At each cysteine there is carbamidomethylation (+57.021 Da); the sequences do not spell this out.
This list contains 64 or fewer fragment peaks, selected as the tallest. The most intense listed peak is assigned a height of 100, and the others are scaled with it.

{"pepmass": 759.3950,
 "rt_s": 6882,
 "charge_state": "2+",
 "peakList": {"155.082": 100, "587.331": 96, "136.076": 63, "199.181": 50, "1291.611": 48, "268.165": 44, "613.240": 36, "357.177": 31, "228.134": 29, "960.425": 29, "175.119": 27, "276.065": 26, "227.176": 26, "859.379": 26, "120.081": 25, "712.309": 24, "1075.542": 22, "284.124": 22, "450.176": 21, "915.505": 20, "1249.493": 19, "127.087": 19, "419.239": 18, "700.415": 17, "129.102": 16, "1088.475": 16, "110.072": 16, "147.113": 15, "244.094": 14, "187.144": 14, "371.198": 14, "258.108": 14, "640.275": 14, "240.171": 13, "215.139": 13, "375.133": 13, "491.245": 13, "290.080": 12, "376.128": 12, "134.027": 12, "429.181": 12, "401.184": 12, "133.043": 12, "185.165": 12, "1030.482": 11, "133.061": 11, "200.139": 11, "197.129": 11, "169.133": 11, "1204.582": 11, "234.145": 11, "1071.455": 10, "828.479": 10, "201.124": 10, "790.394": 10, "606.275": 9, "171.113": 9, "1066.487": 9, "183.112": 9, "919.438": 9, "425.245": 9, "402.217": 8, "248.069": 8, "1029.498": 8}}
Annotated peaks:
175.119	y1 +R
419.239	y3 +PF
587.331	y5 +PA
700.415	y6 +I
828.479	y7 +Q
915.505	y8 +S
1075.542	y9 +C
1204.582	y10 +E
1291.611	y11 +S
227.176	b2 +IL
402.217	y3-NH3
199.181	a2
376.128	internal CSQ
120.081	imm F
133.043	imm C(cam)
Candidate: ILSECSQIPAPFR
Confidence: confident
Lower-ranked matches: nothing close
Calculated monoisotopic mass: 1516.7708 Da | Precursor error: +3.1 ppm | Intensity explained: 31% | Backbone bonds with an ion: 9 of 12 | Organism: Caenorhabditis elegans | Observed mass: 1516.775 Da

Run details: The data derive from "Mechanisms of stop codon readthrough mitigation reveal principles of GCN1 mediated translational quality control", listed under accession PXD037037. Species listed for the study: Caenorhabditis elegans and Homo sapiens. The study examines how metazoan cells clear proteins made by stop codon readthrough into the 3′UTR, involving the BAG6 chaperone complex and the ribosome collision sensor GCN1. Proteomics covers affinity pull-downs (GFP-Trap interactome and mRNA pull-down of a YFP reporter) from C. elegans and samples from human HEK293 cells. Proteins were subjected to digestion with trypsin. The instrument was Q Exactive HF, and the fragmentation method was HCD.